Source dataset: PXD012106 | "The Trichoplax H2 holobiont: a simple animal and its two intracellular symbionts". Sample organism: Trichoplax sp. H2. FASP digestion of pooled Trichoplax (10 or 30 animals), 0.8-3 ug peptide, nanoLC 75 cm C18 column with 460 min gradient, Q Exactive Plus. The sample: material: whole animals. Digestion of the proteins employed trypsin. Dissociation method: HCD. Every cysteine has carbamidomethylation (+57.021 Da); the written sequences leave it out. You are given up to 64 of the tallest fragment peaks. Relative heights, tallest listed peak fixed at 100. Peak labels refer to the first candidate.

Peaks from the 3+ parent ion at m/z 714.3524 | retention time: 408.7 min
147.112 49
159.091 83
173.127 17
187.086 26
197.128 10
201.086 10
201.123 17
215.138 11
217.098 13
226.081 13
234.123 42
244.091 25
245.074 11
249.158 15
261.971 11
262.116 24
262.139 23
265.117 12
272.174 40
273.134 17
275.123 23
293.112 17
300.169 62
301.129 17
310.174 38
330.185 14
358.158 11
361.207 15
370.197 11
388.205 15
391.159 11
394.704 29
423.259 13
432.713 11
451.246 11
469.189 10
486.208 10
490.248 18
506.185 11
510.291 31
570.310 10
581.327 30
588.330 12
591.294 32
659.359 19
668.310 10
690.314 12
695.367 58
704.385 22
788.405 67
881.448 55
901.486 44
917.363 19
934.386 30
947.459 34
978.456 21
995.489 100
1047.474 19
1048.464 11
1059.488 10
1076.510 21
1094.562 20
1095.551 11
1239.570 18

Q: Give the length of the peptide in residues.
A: 17 residues long.

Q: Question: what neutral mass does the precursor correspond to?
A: Mass (neutral) 2140.035 Da, computed as (m/z − 1.00728) × 3.

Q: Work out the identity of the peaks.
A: 147.112 [y1], 159.091 [imm W], 173.127 [SL-CO internal], 201.123 [SL internal], 226.081 [NE-H2O internal], 234.123 [FN-CO internal], 244.091 [NE internal], 245.074 [ED internal], 262.116 [FN internal], 272.174 [a2], 273.134 [NW-CO internal], 300.169 [b2], 301.129 [NW internal], 310.174 [y2], 358.158 [DEL internal], 391.159 [FNE internal], 423.259 [y3], 432.713 [y7-NH3++], 486.208 [NWNA internal], 506.185 [FNED internal], 510.291 [y4], 581.327 [y5], 695.367 [y6], 881.448 [y7], 917.363 [b7-NH3], 934.386 [b7], 978.456 [y8-NH3], 995.489 [y8], 1047.474 [b8], 1094.562 [y9]

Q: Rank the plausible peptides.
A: LWFNEDELVNWNASLYK
Estimated confidence: 99%

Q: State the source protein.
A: Nucleoside diphosphate kinase (TRIADDRAFT_49508, B3S5J6, Trichoplax adhaerens), residues 131 to 147.

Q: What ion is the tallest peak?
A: You are looking at y8 at m/z 995.489, which corresponds to the last 8 residues (NWNASLYK), charge 1+.

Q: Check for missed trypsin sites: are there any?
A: None present.